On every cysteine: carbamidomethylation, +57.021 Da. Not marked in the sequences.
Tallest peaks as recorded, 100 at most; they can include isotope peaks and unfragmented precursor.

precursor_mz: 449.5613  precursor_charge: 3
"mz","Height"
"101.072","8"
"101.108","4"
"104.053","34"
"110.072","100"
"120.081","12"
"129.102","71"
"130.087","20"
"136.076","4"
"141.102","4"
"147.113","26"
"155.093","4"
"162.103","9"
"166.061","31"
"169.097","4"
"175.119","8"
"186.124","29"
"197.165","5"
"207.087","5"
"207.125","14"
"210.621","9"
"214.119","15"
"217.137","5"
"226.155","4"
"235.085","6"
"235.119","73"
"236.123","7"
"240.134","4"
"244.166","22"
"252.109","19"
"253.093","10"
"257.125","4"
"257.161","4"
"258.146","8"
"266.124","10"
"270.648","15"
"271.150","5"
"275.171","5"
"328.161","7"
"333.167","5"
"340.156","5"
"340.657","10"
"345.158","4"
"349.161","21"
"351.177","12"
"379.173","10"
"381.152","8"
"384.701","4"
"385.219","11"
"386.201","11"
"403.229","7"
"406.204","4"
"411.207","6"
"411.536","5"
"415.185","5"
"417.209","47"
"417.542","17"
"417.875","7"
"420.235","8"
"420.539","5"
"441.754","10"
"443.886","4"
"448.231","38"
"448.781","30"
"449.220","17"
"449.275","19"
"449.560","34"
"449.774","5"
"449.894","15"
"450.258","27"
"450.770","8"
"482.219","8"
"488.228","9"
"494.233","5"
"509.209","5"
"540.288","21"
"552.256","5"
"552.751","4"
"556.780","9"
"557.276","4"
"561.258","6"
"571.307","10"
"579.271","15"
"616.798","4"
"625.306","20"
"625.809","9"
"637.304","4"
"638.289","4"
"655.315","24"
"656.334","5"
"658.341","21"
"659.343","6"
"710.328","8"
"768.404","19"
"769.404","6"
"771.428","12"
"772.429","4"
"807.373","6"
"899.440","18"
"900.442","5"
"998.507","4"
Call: PHNVMIDHQQK [firm]
Modified residues: none
Chemical formula: C57H91N19O17S
Backbone bonds with an ion: 10 of 10
Protein: Casein kinase II subunit alpha' (CSNK2A2, P19784)
Location: 160-170
Organism: Homo sapiens
Precursor neutral mass: 1345.662 Da
Annotated peaks: 101.072: Imm-Q | 101.108: Imm-K | 104.053: Imm-M | 110.072: Imm-H | 129.102: y1-H2O | 130.087: y1-NH3 | 147.113: y1 | 186.124: int(NV-CO) | 207.125: a2 | 214.119: int(NV) | 235.119: b2 | 236.123: b2 M+1 | 252.109: int(HN) | 253.093: int(DH) | 257.125: int(QQ) | 257.161: y2-H2O | 258.146: y2-NH3 | 266.124: int(HQ) | 270.648: y4^2 | 271.150: y4^2 M+1 | 275.171: y2 | 328.161: y5^2 | 345.158: int(NVM) | 349.161: b3 | 351.177: int(HNV) | 381.152: int(DHQ) | 384.701: y6^2 | 385.219: y3-H2O | 386.201: y3-NH3 | 403.229: y3 | 417.209: y10^3 | 417.542: y10^3 M+1 | 417.875: y10^3 M+2 | 443.886: parent-NH3^3 | 449.560: parent^3 | 449.894: parent^3 M+1 | 482.219: int(HNVM) | 494.233: int(IDHQ) | 509.209: int(DHQQ) | 540.288: y4 | 556.780: y9^2 | 557.276: y9^2 M+1 | 561.258: b5-H2O | 579.271: b5 | 616.798: y10-NH3^2 | 625.306: y10^2 | 625.809: y10^2 M+1 | 637.304: y5-H2O | 638.289: y5-NH3 | 655.315: y5 | 768.404: y6 | 769.404: y6 M+1 | 807.373: b7 | 899.440: y7 | 900.442: y7 M+1 | 998.507: y8

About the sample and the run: This one is from Homo sapiens. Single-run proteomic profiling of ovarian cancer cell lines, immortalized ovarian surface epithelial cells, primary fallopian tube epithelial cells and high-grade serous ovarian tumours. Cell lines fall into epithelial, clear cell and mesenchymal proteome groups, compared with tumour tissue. Digested with trypsin. Fragmentation: HCD.